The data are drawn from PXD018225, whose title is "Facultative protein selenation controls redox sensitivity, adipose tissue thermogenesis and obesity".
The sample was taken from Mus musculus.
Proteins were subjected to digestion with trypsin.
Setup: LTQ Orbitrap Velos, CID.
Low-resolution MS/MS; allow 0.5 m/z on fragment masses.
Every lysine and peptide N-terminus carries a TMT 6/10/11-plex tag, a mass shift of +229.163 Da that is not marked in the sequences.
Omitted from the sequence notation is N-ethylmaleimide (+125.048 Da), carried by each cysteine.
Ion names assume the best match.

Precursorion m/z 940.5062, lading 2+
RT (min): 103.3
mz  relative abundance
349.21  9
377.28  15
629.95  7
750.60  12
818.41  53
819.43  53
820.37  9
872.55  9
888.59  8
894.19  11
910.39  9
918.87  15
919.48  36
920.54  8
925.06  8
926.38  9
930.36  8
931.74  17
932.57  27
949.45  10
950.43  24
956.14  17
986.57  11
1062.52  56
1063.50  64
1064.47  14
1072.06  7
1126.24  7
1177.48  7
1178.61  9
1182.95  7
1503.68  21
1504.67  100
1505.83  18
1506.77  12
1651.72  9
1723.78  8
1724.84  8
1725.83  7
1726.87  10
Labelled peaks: y8 at 949.45, y9 +L at 1062.52, y10 +D at 1177.48, y13 +PTQ at 1503.68, b1 +F at 377.28, b5 at 818.41, a1 at 349.21, p-H2O(2+) at 931.74
Candidate sequences:
1) FPTQDLPTFIQMGR 0.90
Elemental formula: C83[13C]4H135N20[15N]O23S | Calculated mass: 1878.9865 Da | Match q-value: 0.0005 | Precursor neutral mass: 1878.998 Da